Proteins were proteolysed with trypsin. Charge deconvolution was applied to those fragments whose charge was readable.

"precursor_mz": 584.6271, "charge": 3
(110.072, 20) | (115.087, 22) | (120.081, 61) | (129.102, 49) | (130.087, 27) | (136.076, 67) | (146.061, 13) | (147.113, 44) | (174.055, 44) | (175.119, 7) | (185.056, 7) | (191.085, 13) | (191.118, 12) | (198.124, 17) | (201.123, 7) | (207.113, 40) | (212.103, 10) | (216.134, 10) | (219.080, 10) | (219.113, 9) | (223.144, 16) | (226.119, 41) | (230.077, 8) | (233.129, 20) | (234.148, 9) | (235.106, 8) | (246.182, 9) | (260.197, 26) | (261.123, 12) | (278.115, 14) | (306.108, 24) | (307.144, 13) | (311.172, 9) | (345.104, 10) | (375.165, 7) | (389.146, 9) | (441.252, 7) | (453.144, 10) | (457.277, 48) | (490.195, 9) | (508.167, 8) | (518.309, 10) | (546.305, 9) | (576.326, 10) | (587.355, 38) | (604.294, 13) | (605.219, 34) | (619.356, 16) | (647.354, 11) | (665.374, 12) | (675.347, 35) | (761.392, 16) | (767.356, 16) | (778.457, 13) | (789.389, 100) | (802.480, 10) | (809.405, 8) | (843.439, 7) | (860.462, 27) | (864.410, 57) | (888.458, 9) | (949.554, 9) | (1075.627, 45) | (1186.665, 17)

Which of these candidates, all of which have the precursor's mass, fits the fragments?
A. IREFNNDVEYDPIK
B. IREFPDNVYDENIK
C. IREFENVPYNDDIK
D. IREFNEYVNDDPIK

C (IREFENVPYNDDIK). b and y ions matched: 3 for A, 3 for B, 9 for C and 4 for D.

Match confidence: 99%
Peaks accounted for: F immonium at 120.081 | y1-H2O at 129.102 | y1-NH3 at 130.087 | Y immonium at 136.076 | y1 at 147.113 | b3-H2O²⁺ at 191.118 | y2 at 260.197 | int. NVP at 311.172 | int. NDD at 345.104 | int. PYN at 375.165 | int. PYND at 490.195 | int. YNDD at 508.167 | a4 at 518.309 | b4 at 546.305 | y5 at 604.294 | int. PYNDD at 605.219 | a5 at 647.354 | b5 at 675.347 | a6 at 761.392 | y6 at 767.356 | b6 at 789.389 | a7 at 860.462 | y7 at 864.410 | b7 at 888.458